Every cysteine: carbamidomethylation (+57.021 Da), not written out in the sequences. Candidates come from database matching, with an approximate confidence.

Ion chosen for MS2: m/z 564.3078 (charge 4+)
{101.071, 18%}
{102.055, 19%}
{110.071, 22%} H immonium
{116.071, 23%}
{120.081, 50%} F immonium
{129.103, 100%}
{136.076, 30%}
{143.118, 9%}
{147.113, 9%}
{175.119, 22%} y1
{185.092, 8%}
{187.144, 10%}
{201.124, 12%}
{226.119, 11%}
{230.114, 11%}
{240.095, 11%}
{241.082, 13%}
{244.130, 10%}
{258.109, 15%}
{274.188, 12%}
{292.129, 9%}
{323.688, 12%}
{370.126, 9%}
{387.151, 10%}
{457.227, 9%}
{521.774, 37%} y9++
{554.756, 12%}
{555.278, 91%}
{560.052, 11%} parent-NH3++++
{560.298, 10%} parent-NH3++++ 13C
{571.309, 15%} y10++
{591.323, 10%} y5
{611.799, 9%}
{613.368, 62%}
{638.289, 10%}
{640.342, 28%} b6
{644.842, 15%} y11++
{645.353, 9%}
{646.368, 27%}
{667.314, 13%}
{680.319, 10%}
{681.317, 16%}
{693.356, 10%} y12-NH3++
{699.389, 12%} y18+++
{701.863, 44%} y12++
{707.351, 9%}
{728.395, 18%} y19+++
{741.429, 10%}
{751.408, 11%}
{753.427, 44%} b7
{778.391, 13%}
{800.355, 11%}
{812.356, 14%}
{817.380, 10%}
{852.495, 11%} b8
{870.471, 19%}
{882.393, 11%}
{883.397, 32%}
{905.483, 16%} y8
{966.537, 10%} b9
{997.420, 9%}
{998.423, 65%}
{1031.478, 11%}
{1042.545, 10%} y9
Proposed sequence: ASIRPDIVNFVHSNISKNSR [0.99]
PTMs: none; Molecular formula: C97H160N32O30; Intensity explained: 32%; Cleavages seen: 11 of 19; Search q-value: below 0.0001; Observed mass: 2253.202 Da

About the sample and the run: Experimental condition: material: tempeh; extract: SDS lysate, S-Trap tryptic peptides. Protease used: trypsin. MS/MS on Orbitrap Exploris 480, fragmentation by HCD.